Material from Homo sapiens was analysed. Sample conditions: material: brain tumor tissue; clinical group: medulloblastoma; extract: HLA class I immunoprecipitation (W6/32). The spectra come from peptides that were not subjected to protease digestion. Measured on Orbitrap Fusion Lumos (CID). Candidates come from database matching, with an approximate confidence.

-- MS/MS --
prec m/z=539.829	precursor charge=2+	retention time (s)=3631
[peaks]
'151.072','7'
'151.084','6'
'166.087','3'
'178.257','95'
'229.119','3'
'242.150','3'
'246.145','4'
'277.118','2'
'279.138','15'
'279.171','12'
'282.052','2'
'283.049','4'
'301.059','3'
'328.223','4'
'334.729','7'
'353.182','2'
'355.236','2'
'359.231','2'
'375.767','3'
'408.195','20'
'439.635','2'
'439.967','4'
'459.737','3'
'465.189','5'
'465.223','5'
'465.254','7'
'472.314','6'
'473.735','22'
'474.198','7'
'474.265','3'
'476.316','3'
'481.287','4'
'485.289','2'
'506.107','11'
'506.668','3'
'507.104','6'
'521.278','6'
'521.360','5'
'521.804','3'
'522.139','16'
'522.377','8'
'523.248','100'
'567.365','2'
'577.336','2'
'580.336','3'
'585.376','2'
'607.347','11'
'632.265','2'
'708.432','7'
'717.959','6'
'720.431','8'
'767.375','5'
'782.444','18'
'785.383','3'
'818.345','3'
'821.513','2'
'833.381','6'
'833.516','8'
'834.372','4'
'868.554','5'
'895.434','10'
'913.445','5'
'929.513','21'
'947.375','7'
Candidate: YKTTILLQV (90%)
Backbone bonds with an ion: 4 of 8 | Protein match: Dedicator of cytokinesis protein 2 (DOCK2, Q92608) | Residues: 785-793 | Protein's organism: Homo sapiens | Residues the ladder does not order: Y1-I5
Assignments:
| m/z | ion |
|---|---|
| 246.145 | y2 |
| 359.231 | y3 |
| 472.314 | y4 |
| 607.347 | b5 |
| 720.431 | b6 |
| 833.516 | b7 |
| 481.287 | b8 2+ |
| 229.119 | y2-NH3 |